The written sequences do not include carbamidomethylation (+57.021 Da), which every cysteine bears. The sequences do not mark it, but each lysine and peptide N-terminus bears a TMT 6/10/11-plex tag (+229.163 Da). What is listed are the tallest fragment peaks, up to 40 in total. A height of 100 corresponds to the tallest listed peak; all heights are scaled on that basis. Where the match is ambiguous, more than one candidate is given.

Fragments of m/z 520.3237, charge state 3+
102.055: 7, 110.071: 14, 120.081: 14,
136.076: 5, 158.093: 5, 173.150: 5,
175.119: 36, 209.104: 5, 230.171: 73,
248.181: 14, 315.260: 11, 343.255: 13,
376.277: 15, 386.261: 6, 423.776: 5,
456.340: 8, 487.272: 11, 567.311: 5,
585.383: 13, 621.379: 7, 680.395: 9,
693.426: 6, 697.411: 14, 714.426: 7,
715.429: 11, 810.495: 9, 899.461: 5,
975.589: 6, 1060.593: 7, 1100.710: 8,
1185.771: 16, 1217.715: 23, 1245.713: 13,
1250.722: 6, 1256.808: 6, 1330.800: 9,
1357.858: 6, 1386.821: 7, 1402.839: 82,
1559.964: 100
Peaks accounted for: y1 +R at 175.119, b1 +I at 343.255, b2 +L at 456.340, b3 +E at 585.383, b4 +E at 714.426, y1-NH3 at 158.093, y4-NH3 at 715.429, a1 at 315.260, imm. E at 102.055, whole tag at 230.171
ID: ILEEIKAER
Conf.: about even
Alternative assignments: LLEELREAK (about even)
Different peptides fit this precursor.
Observed mass: 1557.949 Da

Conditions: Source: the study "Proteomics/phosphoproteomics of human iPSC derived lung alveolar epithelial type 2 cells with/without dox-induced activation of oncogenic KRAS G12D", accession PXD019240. This one is from Homo sapiens. The digesting enzyme was trypsin. MS used: Q Exactive HF-X. Where isotope peaks gave a fragment's charge, it was converted to its singly charged m/z.